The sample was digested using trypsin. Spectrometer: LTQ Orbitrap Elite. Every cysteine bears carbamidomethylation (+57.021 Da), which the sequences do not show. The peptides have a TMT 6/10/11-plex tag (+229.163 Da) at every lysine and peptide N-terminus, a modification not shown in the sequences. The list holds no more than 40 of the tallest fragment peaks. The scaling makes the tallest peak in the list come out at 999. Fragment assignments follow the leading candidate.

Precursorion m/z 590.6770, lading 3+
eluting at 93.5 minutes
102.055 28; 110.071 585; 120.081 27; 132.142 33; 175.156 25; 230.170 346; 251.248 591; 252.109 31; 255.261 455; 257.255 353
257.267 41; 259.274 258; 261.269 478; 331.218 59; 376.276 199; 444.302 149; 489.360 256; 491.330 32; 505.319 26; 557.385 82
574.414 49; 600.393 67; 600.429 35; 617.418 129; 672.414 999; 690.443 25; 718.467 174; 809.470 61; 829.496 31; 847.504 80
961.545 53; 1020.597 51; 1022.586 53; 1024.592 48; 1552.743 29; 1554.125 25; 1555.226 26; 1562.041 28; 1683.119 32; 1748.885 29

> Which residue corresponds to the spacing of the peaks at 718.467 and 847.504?
Measured gap 129.037 versus residue mass 129.043: a match to glutamate (E).

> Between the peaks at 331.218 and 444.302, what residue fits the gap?
The distance between the peaks is 113.084, which fits the residue mass of leucine or isoleucine (L/I), 113.084.

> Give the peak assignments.
376.276 -> y1 +K, 489.360 -> y2 +L, 617.418 -> y3 +Q, 718.467 -> y4 +T, 847.504 -> y5 +E, 961.545 -> y6 +N, 331.218 -> b1 +T, 444.302 -> b2 +L, 557.385 -> b3 +L, 672.414 -> b4 +D, 809.470 -> b5 +H, 600.393 -> y3-NH3, 829.496 -> y5-H2O, 252.109 -> int(HN), 102.055 -> E immonium, 110.071 -> H immonium, 230.170 -> whole tag

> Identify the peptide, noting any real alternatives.
TLLDHNETQLK (0.99)

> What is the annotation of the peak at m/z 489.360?
The peak at m/z 489.360 is y2: the last 2 residues (LK), charge 1+.